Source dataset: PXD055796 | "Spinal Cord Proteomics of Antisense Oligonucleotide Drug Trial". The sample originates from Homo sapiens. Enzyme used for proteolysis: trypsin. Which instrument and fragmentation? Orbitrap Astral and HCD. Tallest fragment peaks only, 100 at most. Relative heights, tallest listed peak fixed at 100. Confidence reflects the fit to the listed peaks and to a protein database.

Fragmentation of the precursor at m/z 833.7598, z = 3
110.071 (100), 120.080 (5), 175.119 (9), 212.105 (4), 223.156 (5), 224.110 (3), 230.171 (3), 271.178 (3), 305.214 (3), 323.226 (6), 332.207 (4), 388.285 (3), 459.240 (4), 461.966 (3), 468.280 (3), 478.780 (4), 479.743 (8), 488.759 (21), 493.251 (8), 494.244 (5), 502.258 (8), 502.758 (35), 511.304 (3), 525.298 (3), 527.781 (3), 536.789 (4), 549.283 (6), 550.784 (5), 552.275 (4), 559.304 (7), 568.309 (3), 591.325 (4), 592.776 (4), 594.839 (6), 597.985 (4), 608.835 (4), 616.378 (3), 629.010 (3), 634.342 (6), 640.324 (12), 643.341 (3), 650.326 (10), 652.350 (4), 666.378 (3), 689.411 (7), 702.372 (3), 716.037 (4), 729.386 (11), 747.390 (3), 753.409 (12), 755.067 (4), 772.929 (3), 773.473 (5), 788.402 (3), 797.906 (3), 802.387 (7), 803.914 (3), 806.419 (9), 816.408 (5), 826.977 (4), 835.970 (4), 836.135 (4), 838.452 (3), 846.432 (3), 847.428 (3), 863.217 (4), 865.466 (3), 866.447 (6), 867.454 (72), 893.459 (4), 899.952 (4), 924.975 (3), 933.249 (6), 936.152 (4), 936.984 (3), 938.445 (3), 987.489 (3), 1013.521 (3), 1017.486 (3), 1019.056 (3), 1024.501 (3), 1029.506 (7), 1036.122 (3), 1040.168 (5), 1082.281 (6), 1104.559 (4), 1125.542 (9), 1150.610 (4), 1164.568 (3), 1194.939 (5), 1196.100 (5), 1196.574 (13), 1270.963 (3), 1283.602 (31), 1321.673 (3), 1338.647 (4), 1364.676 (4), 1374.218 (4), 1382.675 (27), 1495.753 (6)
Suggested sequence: [+304.2071]-YGDLNHLVSATMSGVTTC[+57.0215]LR
Confidence: 99%
Calculated monoisotopic mass: 2498.2582 Da
Precursor mass error: -0.3 ppm
Matched intensity: 59%
Bond coverage: 16 of 19
Measured neutral mass: 2498.258 Da
Order not fixed by the main ion series: G14-V15, T17-L19
Assignments: 175.119 is y1 | 549.283 is y4 | 650.326 is y5 | 806.419 is y7 | 893.459 is y8 | 1024.501 is y9 | 1125.542 is y10 | 1196.574 is y11 | 1283.602 is y12 | 1382.675 is y13 | 1495.753 is y14 | 468.280 is b1 | 525.298 is b2 | 640.324 is b3 | 753.409 is b4 | 867.454 is b5 | 502.758 is b6++ | 559.304 is b7++ | 608.835 is b8++ | 652.350 is b9++ | 803.914 is b12++ | 847.428 is b13++ | 271.178 is y2-NH3 | 788.402 is y7-H2O | 1364.676 is y13-H2O | 987.489 is b6-NH3 | 494.244 is b6-NH3++ | 550.784 is b7-NH3++ | 643.341 is b9-H2O++ | 729.386 is b11-H2O++ | 110.071 is imm. H | 305.214 is intact tag